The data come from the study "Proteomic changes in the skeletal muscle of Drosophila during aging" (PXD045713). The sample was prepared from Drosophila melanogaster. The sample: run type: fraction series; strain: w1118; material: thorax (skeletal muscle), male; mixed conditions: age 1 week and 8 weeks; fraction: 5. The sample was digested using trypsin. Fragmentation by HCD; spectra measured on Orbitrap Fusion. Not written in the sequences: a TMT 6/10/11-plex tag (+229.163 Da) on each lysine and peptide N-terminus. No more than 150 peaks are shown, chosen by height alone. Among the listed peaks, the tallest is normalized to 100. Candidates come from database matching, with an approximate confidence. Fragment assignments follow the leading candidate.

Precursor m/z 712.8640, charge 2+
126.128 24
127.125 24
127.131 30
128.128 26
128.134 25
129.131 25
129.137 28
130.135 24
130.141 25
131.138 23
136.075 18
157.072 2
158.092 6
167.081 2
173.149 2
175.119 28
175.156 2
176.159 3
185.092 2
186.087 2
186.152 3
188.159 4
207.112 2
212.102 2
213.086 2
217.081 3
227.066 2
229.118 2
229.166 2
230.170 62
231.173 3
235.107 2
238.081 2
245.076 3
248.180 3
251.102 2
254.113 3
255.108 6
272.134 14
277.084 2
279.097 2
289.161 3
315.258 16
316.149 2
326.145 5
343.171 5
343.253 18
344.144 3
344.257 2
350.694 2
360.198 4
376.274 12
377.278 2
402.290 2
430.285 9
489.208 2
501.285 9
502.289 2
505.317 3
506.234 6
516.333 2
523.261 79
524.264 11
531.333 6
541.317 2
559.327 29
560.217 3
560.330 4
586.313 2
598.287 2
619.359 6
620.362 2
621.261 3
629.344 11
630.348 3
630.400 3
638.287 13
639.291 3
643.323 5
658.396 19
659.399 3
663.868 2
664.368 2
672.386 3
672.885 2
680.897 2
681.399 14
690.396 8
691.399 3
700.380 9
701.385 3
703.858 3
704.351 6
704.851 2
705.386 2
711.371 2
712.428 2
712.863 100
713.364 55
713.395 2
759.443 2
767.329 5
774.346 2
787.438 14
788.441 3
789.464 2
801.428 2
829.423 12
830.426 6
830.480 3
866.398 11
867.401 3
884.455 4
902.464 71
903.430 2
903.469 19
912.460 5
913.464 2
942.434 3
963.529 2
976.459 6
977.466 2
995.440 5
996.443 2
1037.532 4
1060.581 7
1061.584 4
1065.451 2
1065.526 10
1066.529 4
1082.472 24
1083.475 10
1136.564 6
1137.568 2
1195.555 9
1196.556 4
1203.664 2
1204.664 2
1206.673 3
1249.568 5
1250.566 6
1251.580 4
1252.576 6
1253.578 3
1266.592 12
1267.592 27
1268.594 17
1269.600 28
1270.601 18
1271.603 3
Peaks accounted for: 126.13 is reporter; 127.13 is reporter; 127.13 is reporter; 128.13 is reporter; 128.13 is reporter; 129.13 is reporter; 129.14 is reporter; 130.14 is reporter; 130.14 is reporter; 131.14 is reporter; 136.08 is imm(Y); 158.09 is y1-NH3; 175.12 is y1; 186.09 is internal AN; 207.11 is internal YA-CO; 217.08 is internal SE; 227.07 is internal ED-H2O; 229.12 is internal EV; 230.17 is tag ion; 231.17 is tag ion 13C; 235.11 is internal YA; 245.08 is internal ED; 251.10 is internal DY-CO; 272.13 is y2-NH3; 279.10 is internal DY; 289.16 is y2; 315.26 is a1; 316.15 is internal SEV; 343.17 is y3-NH3; 343.25 is b1; 344.14 is internal VED; 344.26 is b1 13C; 360.20 is y3; 402.29 is a2; 430.29 is b2; 506.23 is y4-NH3; 523.26 is y4; 524.26 is y4 13C; 531.33 is a3; 541.32 is b3-H2O; 559.33 is b3; 560.33 is b3 13C; 621.26 is y5-NH3; 630.40 is a4; 638.29 is y5; 639.29 is y5 13C; 658.40 is b4; 659.40 is b4 13C; 703.86 is p-H2O^2; 704.35 is p-NH3^2; 704.85 is p-NH3^2 13C; 712.86 is p^2; 713.36 is p^2 13C; 759.44 is a5; 767.33 is y6; 787.44 is b5; 788.44 is b5 13C; 866.40 is y7; 867.40 is y7 13C; 884.46 is b6-H2O; 902.46 is b6; 903.47 is b6 13C; 995.44 is y8; 996.44 is y8 13C; 1037.53 is a7; 1065.45 is y9-NH3; 1065.53 is b7; 1066.53 is b7 13C; 1082.47 is y9; 1083.48 is y9 13C; 1136.56 is b8; 1137.57 is b8 13C
Candidate: LSEVEDYANR [very high]
Chemical formula: C58[13C]4H98N15[15N]O22
Error: -0.8 ppm
Bonds covered: 9 of 9
Order taken from the database: none